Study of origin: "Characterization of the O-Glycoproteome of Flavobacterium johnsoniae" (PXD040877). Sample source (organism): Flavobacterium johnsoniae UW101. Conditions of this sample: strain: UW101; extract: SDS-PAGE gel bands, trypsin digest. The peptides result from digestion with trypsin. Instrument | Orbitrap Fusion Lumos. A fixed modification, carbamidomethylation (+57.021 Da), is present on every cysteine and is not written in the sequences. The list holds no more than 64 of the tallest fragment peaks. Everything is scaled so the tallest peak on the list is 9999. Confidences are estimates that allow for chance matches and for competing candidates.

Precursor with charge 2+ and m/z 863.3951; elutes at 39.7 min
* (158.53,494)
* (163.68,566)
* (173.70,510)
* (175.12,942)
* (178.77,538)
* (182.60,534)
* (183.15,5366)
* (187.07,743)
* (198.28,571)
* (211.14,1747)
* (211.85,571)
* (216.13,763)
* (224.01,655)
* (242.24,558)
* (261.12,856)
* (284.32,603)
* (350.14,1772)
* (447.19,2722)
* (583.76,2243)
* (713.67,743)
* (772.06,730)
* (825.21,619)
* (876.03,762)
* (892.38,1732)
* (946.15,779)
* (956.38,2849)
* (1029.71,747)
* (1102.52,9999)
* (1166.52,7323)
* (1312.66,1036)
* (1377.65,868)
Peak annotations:
175.12,y1 +R
956.38,y8
1166.52,y10 +PI
583.76,y10 2+
187.07,b2 +GE
350.14,b3 +Y
447.19,b4 +P
892.38,y8-CH4SO
1102.52,y10-CH4SO
1312.66,y12-CH4SO
Peptide: GEYPIPISM(+15.99)TEEMGR 0.55 / GEYPIPISMTEEM(+15.99)GR 0.35
The fragments leave the site open.